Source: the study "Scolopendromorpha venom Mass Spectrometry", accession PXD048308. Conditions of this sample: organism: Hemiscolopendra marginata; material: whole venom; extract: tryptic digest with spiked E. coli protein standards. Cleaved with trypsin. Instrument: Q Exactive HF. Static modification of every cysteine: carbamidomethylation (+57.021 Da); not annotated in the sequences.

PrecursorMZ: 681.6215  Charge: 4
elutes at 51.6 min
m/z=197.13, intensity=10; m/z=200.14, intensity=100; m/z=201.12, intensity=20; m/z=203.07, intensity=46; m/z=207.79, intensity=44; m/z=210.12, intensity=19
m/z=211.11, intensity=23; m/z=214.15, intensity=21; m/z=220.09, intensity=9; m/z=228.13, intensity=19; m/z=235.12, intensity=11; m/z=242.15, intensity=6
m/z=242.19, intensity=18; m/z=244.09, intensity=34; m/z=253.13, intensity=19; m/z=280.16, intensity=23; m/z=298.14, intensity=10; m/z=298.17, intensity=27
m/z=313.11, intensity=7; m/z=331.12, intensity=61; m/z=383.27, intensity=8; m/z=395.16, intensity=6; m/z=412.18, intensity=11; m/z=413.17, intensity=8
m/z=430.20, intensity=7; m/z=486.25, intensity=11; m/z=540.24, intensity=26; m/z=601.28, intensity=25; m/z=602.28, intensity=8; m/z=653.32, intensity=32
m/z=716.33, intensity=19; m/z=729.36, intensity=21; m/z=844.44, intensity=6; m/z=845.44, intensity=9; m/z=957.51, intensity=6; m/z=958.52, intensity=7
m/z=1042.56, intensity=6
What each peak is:
| m/z | ion |
|---|---|
| 200.14 | a(2) |
| 201.12 | SI internal |
| 203.07 | SD internal |
| 210.12 | b(2)-H2O |
| 211.11 | b(2)-NH3 |
| 214.15 | QL-CO internal |
| 228.13 | b(2) |
| 235.12 | y(2)-H2O |
| 242.15 | QL internal |
| 242.19 | LK internal |
| 244.09 | DQ internal |
| 253.13 | y(2) |
| 280.16 | LPS-H2O internal |
| 298.14 | b(3)-NH3 |
| 298.17 | LPS internal |
| 313.11 | SDQ-H2O internal |
| 331.12 | SDQ internal |
| 412.18 | b(4)-H2O |
| 413.17 | b(4)-NH3 |
| 430.20 | b(4) |
| 486.25 | GKYH internal |
| 540.24 | b(5)-H2O |
| 653.32 | b(6)-H2O |
| 716.33 | y(6) |
| 844.44 | y(7) |
| 957.51 | y(8) |
| 958.52 | y(8) 13C |
Best match: QVSDQLPSILKDIESIIKDGKYHP
Assignment confidence: 90%
Modified residues: none
Theoretical neutral mass: 2722.4541 Da
Intensity explained: 80%
Backbone bonds with an ion: 6 of 23
From protein: Scol-DUF3472 (A0A646QFL5)
Order not fixed by the main ion series: Q1-V2, S3-D4, Q5-I16, D19-Y22, H23-P24